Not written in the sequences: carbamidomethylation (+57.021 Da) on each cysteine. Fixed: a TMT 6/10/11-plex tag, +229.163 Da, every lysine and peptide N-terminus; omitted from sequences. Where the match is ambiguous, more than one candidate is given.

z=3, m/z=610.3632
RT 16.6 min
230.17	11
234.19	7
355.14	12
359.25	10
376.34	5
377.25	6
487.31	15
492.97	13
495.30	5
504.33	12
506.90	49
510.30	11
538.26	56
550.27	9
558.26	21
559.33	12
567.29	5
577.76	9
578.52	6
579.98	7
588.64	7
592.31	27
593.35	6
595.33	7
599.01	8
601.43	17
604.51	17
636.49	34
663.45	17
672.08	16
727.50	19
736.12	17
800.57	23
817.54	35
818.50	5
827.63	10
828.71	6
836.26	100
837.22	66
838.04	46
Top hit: EQAPKPSEQK
ID confidence: 0.99
Monoisotopic mass: 1828.0663 Da; Error: +0.8 ppm; Intensity explained: 32%; Bond coverage: 7 of 9; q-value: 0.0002; Protein match: Protein PRRC2B (PRRC2B, Q5JSZ5); Position in protein: 1716-1725; Residues the ladder does not order: P4-K5, P6-S7
Peaks accounted for: [(376.34, "y1"), (504.33, "y2"), (817.54, "y5"), (636.49, "y7^2"), (672.08, "y8^2"), (736.12, "y9^2"), (359.25, "b1"), (487.31, "b2"), (558.26, "b3"), (506.90, "b5^2"), (599.01, "b7^2"), (604.51, "p-H2O^3"), (818.50, "y5+i")]

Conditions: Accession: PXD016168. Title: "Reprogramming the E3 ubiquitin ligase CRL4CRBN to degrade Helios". Source species: Homo sapiens. Conditions of this sample: run type: fraction series; strain: Jurkat; material: cells; health: T-cell acute lymphoblastic leukemia cell line; time: 4 hours; tmt channels: vehicle (DMSO) x3, ALV1 1 µM, ALV2 1 µM; fraction: 9. Proteins were cut into peptides with trypsin. Mass spectrometer Orbitrap Fusion Lumos, fragmentation CID. Fragment m/z values are accurate only to about 0.5.